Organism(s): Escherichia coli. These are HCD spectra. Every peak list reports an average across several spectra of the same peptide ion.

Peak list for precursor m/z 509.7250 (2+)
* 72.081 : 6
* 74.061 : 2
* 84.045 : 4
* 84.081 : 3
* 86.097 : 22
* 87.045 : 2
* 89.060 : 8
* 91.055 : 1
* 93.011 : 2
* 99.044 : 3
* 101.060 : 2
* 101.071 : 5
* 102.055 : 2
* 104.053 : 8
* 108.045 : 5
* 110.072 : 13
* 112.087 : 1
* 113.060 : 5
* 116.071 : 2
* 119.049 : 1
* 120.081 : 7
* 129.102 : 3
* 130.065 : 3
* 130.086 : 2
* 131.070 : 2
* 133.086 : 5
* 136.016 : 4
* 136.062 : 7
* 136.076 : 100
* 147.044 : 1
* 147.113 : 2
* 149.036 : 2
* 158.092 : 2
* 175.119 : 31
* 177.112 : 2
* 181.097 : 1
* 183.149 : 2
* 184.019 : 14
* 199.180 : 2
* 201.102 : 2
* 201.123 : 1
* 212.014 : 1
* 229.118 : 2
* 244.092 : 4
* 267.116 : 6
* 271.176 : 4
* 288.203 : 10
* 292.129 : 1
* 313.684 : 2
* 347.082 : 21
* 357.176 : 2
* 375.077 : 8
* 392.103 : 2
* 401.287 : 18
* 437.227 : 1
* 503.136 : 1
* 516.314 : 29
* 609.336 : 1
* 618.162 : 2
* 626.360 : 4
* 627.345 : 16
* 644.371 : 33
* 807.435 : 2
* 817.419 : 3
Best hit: MY[Phospho]QDLIR
P(correct): 99%
Competing matches: none close
Mods: phosphorylation on Y2; Chemical formula: C41H68N11O15PS; Calculated mass: 1017.4355 Da; Explained intensity: 71%; Bonds covered: 5 of 6; Order not fixed by the main ion series: M1-Y2
Annotated peaks: 175.119 = y1 +R, 288.203 = y2 +I, 401.287 = y3 +L, 516.314 = y4 +D, 644.371 = y5 +Q, 375.077 = b2 +MY[Phospho], 503.136 = b3 +Q, 618.162 = b4 +D, 158.092 = y1-NH3, 271.176 = y2-NH3, 626.360 = y5-H2O, 627.345 = y5-NH3, 313.684 = y5-H2O++, 347.082 = a2, 201.123 = int. DL-CO, 229.118 = int. DL, 244.092 = int. QD, 357.176 = int. QDL, 84.045 = imm(Q-NH3), 86.097 = imm(L/I), 101.071 = imm(Q), 104.053 = imm(M), 112.087 = imm(R-NH3), 136.076 = imm(Y)